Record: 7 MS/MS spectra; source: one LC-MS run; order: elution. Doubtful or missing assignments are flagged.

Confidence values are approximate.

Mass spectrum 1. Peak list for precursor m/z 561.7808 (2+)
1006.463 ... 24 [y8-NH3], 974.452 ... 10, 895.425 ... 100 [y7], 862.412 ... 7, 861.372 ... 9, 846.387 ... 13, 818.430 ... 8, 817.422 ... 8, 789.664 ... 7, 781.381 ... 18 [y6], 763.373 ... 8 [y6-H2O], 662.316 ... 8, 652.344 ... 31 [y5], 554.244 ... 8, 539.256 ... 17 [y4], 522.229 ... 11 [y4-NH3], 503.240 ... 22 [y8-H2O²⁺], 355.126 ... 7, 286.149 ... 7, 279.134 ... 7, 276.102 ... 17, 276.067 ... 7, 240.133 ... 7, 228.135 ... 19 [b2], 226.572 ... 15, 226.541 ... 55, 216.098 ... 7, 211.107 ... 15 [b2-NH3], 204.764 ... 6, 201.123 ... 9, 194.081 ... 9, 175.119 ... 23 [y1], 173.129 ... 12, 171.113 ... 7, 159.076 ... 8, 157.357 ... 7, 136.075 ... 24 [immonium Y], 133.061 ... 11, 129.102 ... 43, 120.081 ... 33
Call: VQNELNSYR 99%
Formula: C47H75N15O17 | Calculated mass: 1121.5465 Da | Precursor mass error: +0.5 ppm | Measured neutral mass: 1121.547 Da | Residues the ladder does not order: V1-Q2, N6-Y8

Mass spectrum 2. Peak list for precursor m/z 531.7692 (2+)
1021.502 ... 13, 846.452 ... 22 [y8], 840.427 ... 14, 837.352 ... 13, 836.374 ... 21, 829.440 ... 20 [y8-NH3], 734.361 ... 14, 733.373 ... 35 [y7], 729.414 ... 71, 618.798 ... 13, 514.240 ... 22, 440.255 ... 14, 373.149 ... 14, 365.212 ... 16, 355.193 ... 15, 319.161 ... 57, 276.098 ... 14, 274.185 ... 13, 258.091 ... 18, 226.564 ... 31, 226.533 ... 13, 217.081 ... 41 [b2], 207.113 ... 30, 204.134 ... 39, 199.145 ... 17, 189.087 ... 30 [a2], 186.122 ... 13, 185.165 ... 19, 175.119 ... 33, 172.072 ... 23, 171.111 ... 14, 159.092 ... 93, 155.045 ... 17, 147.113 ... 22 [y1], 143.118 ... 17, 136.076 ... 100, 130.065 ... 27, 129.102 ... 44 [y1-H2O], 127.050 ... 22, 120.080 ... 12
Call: SELGLEEASK 70%
Measured neutral mass: 1061.524 Da

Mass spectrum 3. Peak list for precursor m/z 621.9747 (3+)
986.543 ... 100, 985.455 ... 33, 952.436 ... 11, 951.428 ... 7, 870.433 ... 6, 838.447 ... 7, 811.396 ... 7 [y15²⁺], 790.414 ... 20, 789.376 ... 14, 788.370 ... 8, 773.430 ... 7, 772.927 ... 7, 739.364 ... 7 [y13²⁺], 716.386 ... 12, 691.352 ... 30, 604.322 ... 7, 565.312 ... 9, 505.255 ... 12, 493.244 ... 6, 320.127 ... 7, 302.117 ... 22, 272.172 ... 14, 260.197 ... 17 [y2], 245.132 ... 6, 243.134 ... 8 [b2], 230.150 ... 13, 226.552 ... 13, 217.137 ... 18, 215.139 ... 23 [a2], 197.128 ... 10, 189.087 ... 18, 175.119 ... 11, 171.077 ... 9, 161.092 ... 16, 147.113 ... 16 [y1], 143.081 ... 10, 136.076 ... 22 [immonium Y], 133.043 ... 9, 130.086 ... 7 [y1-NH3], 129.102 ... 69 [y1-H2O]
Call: EISGPSGNEDAVREYIK 90%
Formula: C79H126N22O30 | Calculated mass: 1862.9010 Da | Precursor mass error: +0.7 ppm | Measured neutral mass: 1862.902 Da | Residues the ladder does not order: E1-I2, S3-G4, P5-Y15

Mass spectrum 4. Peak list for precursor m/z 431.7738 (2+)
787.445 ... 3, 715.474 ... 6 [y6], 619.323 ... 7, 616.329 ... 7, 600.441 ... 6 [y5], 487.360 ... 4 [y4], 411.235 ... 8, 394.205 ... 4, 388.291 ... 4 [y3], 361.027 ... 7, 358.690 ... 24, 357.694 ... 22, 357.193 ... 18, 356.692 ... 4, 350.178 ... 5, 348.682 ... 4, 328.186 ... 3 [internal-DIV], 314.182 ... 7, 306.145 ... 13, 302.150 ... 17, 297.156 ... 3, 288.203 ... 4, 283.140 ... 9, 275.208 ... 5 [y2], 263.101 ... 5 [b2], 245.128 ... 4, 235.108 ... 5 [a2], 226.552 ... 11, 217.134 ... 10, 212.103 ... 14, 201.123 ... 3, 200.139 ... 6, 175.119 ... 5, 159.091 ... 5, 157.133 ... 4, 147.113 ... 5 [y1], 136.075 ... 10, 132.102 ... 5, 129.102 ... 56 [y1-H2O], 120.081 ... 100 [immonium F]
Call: FDIVIKK 95%
Formula: C42H71N9O10 | Calculated mass: 861.5324 Da | Precursor mass error: +0.8 ppm | Measured neutral mass: 861.533 Da | Residues the ladder does not order: none

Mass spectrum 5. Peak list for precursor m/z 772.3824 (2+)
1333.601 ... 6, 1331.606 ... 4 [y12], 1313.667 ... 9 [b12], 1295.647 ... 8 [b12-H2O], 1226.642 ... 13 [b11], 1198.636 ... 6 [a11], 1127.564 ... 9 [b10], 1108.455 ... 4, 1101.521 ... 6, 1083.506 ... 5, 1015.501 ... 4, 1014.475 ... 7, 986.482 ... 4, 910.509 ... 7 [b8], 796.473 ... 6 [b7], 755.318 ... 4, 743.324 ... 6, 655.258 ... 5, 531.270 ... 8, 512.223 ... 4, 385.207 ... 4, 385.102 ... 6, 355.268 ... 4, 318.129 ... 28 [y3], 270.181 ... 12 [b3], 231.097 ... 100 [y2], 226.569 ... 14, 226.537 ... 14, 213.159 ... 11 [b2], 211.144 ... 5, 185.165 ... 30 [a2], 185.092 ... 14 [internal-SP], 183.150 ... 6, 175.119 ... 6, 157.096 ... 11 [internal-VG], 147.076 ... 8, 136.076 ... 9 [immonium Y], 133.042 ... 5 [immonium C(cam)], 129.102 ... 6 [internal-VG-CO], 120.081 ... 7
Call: IVGLYLHNC[+57.0215]GVSPD 99%
Formula: C68H106N18O21S | Calculated mass: 1542.7501 Da | Precursor mass error: +0.1 ppm | Measured neutral mass: 1542.750 Da | Residues the ladder does not order: I1-V2, L4-H7, C9-G10, P13-D14

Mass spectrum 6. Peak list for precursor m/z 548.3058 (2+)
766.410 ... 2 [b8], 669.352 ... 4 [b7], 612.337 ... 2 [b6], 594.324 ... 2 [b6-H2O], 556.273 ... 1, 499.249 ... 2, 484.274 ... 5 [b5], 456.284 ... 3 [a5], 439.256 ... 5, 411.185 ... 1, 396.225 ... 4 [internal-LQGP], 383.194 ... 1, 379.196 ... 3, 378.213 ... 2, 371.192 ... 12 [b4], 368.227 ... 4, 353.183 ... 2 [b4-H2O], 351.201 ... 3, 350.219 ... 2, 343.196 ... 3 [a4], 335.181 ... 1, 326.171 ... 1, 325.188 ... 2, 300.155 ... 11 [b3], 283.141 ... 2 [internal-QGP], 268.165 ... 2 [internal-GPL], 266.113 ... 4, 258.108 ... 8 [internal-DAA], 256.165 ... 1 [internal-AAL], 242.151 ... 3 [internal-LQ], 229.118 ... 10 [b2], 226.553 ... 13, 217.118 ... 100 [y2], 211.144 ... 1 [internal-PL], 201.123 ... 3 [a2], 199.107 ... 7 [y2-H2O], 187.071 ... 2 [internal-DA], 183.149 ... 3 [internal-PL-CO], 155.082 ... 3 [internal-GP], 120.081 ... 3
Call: LDAALQGPLPT 99%
Formula: C49H82N12O16 | Calculated mass: 1094.5972 Da | Precursor mass error: -0.1 ppm | Measured neutral mass: 1094.597 Da | Residues the ladder does not order: L1-D2, P10-T11

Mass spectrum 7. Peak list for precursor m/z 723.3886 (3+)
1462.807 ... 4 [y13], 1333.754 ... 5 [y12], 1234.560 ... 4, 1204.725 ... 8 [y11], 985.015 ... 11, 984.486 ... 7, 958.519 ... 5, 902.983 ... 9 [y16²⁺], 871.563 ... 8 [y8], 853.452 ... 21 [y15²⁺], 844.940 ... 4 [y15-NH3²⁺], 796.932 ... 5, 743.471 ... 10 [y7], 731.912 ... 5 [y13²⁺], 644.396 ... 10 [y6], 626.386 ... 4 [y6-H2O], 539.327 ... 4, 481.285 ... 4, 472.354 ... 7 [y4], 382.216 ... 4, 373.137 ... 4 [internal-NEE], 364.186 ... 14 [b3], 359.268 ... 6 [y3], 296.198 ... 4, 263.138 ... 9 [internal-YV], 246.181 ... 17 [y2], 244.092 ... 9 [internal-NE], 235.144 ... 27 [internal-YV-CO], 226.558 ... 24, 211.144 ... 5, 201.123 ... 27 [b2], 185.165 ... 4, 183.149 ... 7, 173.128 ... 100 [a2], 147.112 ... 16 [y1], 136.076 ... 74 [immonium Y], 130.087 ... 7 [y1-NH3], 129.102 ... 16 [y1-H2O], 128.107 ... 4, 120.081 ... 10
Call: SIYVNEEEGYLKVGDIIVK 99%
Formula: C99H158N22O32 | Calculated mass: 2167.1413 Da | Precursor mass error: +1.3 ppm | Measured neutral mass: 2167.144 Da | Residues the ladder does not order: S1-I2, N5-E6, G9-L11, G14-D15

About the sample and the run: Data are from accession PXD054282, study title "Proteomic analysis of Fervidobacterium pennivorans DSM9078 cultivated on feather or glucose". Sample from Fervidobacterium pennivorans DSM 9078. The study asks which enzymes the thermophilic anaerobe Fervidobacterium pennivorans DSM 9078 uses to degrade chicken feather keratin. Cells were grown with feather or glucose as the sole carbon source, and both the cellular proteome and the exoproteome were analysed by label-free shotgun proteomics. Experimental condition: strain: DSM 9078; genome: CP003260. Enzyme used for proteolysis: trypsin. Acquisition instrument: Orbitrap Exploris 480.